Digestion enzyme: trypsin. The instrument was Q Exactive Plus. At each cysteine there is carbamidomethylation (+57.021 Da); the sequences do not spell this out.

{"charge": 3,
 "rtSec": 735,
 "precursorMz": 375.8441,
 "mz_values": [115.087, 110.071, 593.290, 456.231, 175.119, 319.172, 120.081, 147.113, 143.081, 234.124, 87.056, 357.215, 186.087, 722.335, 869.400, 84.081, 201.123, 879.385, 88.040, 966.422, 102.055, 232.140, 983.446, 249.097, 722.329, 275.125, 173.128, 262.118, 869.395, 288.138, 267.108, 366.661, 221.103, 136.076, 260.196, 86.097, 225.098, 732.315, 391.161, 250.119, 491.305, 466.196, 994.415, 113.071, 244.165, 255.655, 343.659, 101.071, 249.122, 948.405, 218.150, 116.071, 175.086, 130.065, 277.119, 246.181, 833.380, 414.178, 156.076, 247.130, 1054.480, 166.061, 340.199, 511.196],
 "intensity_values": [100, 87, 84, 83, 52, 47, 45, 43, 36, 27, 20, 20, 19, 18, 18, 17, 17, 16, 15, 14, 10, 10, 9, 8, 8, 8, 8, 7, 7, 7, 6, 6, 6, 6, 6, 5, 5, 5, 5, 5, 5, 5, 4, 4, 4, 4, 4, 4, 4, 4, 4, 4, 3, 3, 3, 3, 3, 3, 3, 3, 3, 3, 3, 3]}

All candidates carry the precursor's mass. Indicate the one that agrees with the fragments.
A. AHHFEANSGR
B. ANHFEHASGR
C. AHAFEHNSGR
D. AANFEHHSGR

D = AANFEHHSGR. Match counts for b and y ions: 4 for A, 5 for B, 4 for C and 10 for D.

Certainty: almost certain
Assignments:
mz,ion
87.056,imm(N)
102.055,imm(E)
110.071,imm(H)
115.087,a2
120.081,imm(F)
143.081,b2
175.119,y1
186.087,internal-AN
225.098,internal-HS
232.140,y2
234.124,internal-NF-CO
247.130,internal-HH-CO
249.097,internal-EH-H2O
249.122,internal-FE-CO
262.118,internal-NF
267.108,internal-EH
275.125,internal-HH
277.119,internal-FE
319.172,y3
391.161,internal-NFE
414.178,internal-FEH
456.231,y4
593.290,y5
722.335,y6
869.400,y7
966.422,y8-NH3
983.446,y8
1054.480,y9